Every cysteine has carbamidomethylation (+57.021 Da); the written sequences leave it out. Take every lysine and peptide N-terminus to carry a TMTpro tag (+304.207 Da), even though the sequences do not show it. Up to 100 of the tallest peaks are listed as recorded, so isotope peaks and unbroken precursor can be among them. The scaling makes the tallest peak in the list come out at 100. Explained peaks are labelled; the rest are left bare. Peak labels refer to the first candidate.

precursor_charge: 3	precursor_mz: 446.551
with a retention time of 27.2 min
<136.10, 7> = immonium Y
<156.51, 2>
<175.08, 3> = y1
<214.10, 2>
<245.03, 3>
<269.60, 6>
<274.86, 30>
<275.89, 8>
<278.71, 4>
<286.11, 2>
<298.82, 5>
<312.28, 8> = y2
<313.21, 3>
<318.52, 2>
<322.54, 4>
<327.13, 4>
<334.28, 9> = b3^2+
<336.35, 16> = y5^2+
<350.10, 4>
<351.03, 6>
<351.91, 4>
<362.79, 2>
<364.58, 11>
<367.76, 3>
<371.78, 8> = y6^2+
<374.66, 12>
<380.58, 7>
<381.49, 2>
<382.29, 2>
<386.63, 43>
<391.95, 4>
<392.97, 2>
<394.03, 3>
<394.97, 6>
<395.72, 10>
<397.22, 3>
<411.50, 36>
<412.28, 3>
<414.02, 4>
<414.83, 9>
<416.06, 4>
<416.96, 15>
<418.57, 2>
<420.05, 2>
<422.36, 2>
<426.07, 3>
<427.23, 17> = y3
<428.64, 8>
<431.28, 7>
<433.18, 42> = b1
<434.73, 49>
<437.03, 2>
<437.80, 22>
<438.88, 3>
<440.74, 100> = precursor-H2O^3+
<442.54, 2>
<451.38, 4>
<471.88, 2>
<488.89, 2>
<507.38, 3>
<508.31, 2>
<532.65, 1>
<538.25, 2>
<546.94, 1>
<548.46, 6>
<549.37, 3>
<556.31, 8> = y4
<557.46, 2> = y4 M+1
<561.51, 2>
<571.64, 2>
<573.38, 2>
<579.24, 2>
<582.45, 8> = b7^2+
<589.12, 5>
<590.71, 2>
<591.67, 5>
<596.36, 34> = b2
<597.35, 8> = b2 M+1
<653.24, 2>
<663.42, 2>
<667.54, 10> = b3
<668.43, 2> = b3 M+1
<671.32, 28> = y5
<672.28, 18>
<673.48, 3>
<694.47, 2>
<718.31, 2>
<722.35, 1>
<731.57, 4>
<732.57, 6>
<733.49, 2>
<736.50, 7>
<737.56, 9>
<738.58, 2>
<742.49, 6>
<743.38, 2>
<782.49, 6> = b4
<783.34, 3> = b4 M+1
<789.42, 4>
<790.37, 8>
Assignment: QYADEDHR
Chance of being right: 99%
Competing matches: n/a
Molecular formula: C50[13C]7H85N15[15N]2O20; Intensity explained: 39%; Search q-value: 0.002; Protein match: Chaperone protein DnaK (dnaK, A0A5P2ATA7); Location: 492-499; Residues whose order the peaks leave open: none

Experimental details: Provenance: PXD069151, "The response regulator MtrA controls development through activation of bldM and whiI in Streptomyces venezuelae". Species sampled: Streptomyces venezuelae. Protease used: trypsin. Recorded with CID fragmentation (instrument: Orbitrap Eclipse). Fragment tolerance: 0.5 m/z.